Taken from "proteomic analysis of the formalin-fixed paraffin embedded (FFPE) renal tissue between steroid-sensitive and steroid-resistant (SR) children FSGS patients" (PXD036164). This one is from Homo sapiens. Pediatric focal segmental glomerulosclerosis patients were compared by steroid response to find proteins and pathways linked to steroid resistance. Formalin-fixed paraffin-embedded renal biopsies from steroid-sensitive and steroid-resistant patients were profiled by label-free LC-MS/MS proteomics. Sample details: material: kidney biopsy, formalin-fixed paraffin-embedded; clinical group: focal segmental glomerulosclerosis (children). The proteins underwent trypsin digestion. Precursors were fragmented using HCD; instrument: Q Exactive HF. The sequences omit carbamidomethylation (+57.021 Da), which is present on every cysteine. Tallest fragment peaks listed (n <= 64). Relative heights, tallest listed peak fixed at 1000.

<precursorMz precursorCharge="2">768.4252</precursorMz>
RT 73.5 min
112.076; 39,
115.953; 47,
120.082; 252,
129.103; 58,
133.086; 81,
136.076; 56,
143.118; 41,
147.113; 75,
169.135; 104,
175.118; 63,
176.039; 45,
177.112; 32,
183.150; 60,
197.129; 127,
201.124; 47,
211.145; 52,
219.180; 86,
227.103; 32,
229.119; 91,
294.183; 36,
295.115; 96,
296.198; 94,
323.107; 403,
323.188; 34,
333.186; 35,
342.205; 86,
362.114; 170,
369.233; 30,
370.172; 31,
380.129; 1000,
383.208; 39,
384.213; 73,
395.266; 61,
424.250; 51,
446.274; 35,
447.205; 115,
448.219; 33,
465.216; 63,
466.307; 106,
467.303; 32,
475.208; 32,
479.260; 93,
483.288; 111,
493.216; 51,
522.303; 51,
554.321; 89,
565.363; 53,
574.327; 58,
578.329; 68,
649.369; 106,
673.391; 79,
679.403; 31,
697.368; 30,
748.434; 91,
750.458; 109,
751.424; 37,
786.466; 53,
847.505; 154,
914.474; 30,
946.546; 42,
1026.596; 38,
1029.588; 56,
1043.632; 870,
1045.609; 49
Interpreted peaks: 147.113 = y1 +K; 294.183 = y2 +F; 479.260 = y4 +NA; 578.329 = y5 +V; 649.369 = y6 +A; 748.434 = y7 +V; 847.505 = y8 +V; 1043.632 = y10 +PV; 176.039 = b1 +[+27.9949]-M[+15.9949]; 323.107 = b2 +F; 380.129 = b3 +G; 493.216 = b4 +I; 129.103 = y1-H2O; 1026.596 = y10-NH3; 362.114 = b3-H2O; 475.208 = b4-H2O; 295.115 = a2; 465.216 = a4; 169.135 = int. PV-CO; 183.150 = int. IP-CO; 197.129 = int. PV; 211.145 = int. IP; 296.198 = int. PVV; 395.266 = int. PVVV; 466.307 = int. PVVVA; 120.082 = immonium F
Sequences that fit:
1. [+27.9949]-M[+15.9949]FGIPVVVAVNAFK (0.90)
Molecular formula: C73H114N16O18S; Precursor mass error: +9.2 ppm; Explained intensity: 67%; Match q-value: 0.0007; From protein: C-1-tetrahydrofolate synthase, cytoplasmic (MTHFD1, P11586); Position in protein: 747-760